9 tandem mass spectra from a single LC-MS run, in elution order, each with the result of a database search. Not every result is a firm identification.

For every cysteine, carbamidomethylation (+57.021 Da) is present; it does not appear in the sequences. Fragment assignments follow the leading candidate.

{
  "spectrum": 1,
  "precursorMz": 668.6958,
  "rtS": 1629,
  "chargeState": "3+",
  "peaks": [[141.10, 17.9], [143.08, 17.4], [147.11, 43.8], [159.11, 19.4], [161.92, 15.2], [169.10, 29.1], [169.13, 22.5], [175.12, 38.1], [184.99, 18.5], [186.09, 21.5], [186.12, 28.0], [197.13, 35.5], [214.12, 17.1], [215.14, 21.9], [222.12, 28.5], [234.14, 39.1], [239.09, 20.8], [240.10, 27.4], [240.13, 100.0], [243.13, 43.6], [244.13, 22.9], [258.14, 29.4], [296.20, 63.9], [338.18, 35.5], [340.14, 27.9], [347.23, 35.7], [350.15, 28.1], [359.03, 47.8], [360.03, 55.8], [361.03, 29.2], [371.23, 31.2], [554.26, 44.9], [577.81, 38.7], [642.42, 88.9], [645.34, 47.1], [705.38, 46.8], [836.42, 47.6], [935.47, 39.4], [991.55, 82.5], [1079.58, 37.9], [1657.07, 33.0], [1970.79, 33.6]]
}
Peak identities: 147.11 = y1 +K, 234.14 = y2 +S, 347.23 = y3 +I, 642.42 = y6 +PVV, 991.55 = y9 +PDH, 258.14 = b2 +EK, 371.23 = b3 +L, 215.14 = y4-NH3^2+, 240.13 = b2-H2O, 214.12 = int(AAA), 296.20 = int(PVV), 350.15 = int(PDH)
Plausible peptides:
1. EKLEAAANVSPDHPVVISK, 0.90
Precursor neutral mass: 2003.066 Da
Residues whose order the peaks leave open: E1-K2, E4-S10, P11-H13, P14-V16

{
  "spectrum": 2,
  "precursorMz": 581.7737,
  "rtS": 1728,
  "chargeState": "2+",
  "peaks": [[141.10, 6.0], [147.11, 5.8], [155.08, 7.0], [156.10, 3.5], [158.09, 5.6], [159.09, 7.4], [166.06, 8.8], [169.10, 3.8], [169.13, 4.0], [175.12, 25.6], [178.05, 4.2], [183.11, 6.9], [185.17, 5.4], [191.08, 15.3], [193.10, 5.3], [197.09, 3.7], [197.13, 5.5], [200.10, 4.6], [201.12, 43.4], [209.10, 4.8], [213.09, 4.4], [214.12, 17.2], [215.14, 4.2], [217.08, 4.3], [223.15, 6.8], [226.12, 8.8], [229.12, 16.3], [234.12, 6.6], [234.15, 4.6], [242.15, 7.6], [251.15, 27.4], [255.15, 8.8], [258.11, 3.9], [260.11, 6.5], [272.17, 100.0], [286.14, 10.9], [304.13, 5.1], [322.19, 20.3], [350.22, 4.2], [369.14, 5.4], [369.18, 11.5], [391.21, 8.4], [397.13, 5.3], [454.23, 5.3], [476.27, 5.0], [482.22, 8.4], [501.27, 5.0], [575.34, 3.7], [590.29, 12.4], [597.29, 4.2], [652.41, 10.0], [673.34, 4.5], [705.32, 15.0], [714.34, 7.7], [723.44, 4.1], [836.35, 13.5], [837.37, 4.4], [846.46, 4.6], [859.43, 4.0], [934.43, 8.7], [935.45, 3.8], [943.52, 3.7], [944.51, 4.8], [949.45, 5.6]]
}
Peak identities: 175.12 = y1 +R, 272.17 = y2 +P, 714.34 = y6, 934.43 = y8 +GY, 229.12 = b2 +DL, 286.14 = b3 +G, 158.09 = y1-NH3, 255.15 = y2-NH3, 201.12 = a2
Plausible peptides:
1. DLGYTEPDPR, 0.65
Precursor neutral mass: 1161.533 Da

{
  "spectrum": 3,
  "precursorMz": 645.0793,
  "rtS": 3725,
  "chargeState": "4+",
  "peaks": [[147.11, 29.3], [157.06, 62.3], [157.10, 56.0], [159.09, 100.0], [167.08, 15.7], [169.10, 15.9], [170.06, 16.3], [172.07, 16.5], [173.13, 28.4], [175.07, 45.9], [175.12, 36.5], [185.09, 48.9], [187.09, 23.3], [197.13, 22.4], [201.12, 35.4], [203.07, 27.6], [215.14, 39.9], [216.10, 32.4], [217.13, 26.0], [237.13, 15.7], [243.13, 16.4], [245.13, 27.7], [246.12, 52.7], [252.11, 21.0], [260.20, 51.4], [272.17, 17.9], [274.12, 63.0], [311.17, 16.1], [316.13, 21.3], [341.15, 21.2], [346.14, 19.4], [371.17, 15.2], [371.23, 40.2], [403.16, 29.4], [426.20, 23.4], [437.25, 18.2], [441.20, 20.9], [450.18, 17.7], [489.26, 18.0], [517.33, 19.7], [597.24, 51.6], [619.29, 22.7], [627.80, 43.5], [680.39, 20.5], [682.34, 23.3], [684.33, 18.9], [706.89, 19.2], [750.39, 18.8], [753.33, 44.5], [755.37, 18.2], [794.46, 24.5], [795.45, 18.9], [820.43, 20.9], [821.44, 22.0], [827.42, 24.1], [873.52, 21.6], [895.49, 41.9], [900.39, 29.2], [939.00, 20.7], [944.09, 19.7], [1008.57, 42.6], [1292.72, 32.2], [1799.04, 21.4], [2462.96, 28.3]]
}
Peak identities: 147.11 = y1 +K, 260.20 = y2 +L, 517.33 = y4 +KE, 680.39 = y5 +Y, 895.49 = y7 +TN, 1008.57 = y8 +I, 1292.72 = y11 +NGI, 203.07 = b2 +SD, 371.23 = y3-H2O, 706.89 = y12-NH3^2+, 175.07 = a2, 371.17 = int(PSW), 403.16 = int(SWE), 437.25 = int(SIVH), 159.09 = imm. W
Plausible peptides:
1. SDPSWEFSIVHNGIITNYKELK, 0.90
Precursor neutral mass: 2576.288 Da
Residues whose order the peaks leave open: S1-D2, P3-H11, N12-I14, T16-N17, K19-E20

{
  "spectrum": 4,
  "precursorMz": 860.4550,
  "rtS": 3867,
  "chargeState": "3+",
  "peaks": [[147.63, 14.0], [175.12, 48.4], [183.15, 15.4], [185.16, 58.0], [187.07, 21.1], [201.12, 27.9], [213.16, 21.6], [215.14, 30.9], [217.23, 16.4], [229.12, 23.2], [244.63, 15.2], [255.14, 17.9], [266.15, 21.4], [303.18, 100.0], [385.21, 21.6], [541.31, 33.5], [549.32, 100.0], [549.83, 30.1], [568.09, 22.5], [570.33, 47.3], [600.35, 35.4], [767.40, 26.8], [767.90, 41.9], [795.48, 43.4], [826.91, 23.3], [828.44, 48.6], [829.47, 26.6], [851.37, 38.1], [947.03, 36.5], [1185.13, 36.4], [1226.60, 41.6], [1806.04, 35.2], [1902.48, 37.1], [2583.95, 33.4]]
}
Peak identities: 175.12 = y1 +R, 303.18 = y3 +GA, 266.15 = y5^2+ +LD, 549.32 = y10^2+, 1806.04 = y16, 947.03 = y17^2+ +S, 213.16 = b2 +LV, 185.16 = a2
Plausible peptides:
1. LVSNGTDSHMVLLDLRPLSLDGAR, 0.90
Precursor neutral mass: 2578.343 Da
Residues whose order the peaks leave open: L1-V2, S3-D7, H9-D14, L15-S19, L20-D21, G22-A23

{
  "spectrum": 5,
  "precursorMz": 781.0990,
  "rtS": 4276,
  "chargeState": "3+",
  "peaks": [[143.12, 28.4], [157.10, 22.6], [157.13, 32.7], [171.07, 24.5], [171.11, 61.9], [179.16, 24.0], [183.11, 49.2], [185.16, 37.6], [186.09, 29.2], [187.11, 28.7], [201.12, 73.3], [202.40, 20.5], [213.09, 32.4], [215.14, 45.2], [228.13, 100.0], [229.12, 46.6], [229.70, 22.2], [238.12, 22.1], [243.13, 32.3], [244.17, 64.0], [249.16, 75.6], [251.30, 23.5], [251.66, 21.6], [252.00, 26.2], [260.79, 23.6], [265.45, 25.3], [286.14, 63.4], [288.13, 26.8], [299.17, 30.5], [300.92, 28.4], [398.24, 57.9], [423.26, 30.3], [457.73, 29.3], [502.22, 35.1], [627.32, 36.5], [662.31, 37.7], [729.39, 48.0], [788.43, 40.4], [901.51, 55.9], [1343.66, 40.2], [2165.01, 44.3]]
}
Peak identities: 244.17 = y2 +PK, 788.43 = y7, 901.51 = y8 +I, 228.13 = b3 +GAV, 398.24 = b5 +IG
Plausible peptides:
1. GAVIGIDLGTTNSAVAIMEGKVPK, 0.60
Precursor neutral mass: 2340.275 Da

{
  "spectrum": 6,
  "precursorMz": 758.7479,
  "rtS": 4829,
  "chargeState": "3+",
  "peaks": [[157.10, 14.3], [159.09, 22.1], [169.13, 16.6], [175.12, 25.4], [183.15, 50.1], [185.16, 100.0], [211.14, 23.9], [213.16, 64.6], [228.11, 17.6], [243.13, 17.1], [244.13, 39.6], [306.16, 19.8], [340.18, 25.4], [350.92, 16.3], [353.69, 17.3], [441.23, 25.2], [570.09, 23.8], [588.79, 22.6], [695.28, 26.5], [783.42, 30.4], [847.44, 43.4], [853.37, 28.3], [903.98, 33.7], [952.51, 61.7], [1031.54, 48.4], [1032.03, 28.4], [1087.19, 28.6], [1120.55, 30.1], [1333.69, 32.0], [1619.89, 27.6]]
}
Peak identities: 175.12 = y1 +R, 847.44 = y14^2+, 903.98 = y15^2+ +I, 952.51 = y16^2+ +P, 1031.54 = y18^2+ +GT, 213.16 = b2 +VL, 185.16 = a2, 183.15 = int(PI-CO), 211.14 = int(PI), 243.13 = int(IE), 340.18 = int(PIE), 441.23 = int(TPIE)
Plausible peptides:
1. VLGTPIETIITTEDRELFAR, 0.90
Precursor neutral mass: 2273.222 Da
Residues whose order the peaks leave open: V1-L2, G3-T4, E7-A19

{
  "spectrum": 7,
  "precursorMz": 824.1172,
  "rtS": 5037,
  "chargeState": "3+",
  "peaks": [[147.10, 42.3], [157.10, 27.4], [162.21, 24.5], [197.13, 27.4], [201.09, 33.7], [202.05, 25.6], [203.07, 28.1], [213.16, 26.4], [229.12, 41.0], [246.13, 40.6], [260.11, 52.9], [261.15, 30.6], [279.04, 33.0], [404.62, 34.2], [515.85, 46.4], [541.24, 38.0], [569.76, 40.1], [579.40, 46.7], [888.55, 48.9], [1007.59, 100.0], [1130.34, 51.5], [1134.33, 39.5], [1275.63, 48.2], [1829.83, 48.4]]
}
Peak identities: 261.15 = y2 +NK, 579.40 = b5, 1007.59 = b9
Plausible peptides:
1. RPLVIIAEDFEGEALAVCILNK, 0.40
Precursor neutral mass: 2469.330 Da

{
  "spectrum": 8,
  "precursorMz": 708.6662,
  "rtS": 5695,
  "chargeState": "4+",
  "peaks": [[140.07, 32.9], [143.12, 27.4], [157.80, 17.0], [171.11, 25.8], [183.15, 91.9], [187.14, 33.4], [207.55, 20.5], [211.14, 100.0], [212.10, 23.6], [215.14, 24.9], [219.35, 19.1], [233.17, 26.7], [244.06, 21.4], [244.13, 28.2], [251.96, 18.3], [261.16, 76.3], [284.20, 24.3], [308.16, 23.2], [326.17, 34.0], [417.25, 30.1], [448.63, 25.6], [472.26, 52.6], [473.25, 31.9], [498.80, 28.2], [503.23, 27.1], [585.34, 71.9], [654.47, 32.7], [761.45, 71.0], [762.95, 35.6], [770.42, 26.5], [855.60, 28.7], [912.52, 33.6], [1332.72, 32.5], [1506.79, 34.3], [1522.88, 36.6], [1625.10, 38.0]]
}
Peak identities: 261.16 = y2 +NK, 417.25 = y4 +GV, 912.52 = y9, 761.45 = y14^2+, 244.13 = y2-NH3, 212.10 = b2-H2O, 326.17 = b3-NH3, 472.26 = b4-H2O, 585.34 = b5-H2O
Plausible peptides:
1. QTIFLPLIGLVDPDKLRPGDLIGVNK, 0.60
Precursor neutral mass: 2830.636 Da

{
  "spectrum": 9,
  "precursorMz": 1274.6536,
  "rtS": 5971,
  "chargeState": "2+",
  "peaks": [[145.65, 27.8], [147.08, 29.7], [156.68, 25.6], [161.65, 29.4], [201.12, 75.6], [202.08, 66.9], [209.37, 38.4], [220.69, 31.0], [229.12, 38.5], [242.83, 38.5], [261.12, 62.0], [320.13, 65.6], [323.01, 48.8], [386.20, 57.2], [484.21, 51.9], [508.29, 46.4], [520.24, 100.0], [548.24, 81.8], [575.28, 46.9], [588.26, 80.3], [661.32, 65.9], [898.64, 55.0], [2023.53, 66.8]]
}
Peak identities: 147.08 = y1 +Q, 261.12 = y2 +N, 575.28 = y5 +INS, 229.12 = b2 +DI, 548.24 = b5 +DGF, 661.32 = b6 +L, 201.12 = a2, 520.24 = a5, 320.13 = int(DGF), 588.26 = int(PEFVD)
Plausible peptides:
1. DIDGFLVGGASLKPEFVDIINSNQ, 0.90
Precursor neutral mass: 2547.293 Da
Residues whose order the peaks leave open: D1-I2, D3-F5, V7-I19, I20-S22

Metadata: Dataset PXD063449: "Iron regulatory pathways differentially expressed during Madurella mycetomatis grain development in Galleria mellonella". In terms of species, the sample is from Madurella mycetomatis. Sample details: strain: MM55; material: mycelia; treatment: iron limitation; time: 7 days; medium: iron-deplete yeast nitrogen base with glucose and glutamine, pH 6.5; extract: SDS lysate, FASP tryptic digest. The digest was prepared with trypsin. The measurements used Q Exactive as the mass spectrometer and HCD for fragmentation.